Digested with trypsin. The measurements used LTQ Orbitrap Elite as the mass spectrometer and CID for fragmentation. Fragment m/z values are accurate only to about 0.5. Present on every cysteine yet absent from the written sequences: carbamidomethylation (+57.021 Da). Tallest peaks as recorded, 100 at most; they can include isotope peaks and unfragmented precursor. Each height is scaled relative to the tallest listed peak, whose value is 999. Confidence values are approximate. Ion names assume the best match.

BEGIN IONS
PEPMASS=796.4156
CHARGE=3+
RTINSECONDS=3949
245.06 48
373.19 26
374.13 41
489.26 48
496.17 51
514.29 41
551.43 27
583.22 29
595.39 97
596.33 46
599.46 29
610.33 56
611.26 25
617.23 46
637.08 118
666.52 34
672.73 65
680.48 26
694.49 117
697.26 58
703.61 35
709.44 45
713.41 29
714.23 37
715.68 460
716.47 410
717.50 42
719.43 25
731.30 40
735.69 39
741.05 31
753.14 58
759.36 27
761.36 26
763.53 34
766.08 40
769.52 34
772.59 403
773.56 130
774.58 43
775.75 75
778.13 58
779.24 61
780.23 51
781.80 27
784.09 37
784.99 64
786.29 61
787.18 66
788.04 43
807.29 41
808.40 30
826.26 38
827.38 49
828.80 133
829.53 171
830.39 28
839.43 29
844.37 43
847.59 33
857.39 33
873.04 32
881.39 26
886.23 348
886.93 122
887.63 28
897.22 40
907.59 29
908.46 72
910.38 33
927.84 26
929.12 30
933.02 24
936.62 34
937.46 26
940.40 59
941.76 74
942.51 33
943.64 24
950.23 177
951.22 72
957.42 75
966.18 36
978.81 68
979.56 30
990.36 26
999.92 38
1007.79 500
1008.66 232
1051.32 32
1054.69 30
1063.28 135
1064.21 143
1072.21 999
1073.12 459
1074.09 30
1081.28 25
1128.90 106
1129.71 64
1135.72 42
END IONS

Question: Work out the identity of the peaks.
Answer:
245.06  b2
374.13  b3
489.26  b4
496.17  y4
595.39  y5
596.33  y5 M+1
617.23  b5
637.08  y11++
694.49  y6
731.30  b6
772.59  y14++
828.80  y15++
844.37  b7
886.23  y16++
908.46  y8
950.23  y17++
957.42  b8
1007.79  y18++
1063.28  y19-H2O++
1072.21  y19++
1128.90  y20++
1135.72  y10

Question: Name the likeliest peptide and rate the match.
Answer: MLEDQNLISAHGK(ac)TIVVYGTR
Est. probability: 99%

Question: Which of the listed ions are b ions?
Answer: b2, b3, b4, b5, b6, b7 and b8.

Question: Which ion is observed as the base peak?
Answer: The ion y19++ gives the peak at m/z 1072.21; it corresponds to the last 19 residues (EDQNLISAHGKTIVVYGTR), charge 2+.

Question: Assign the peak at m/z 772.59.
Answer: The peak at m/z 772.59 is the ion y14++, which here means the last 14 residues (ISAHGKTIVVYGTR), charge 2+.

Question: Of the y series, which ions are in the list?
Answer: y4, y5, y6, y8, y10, y11, y14, y15, y16, y17, y18, y19 and y20.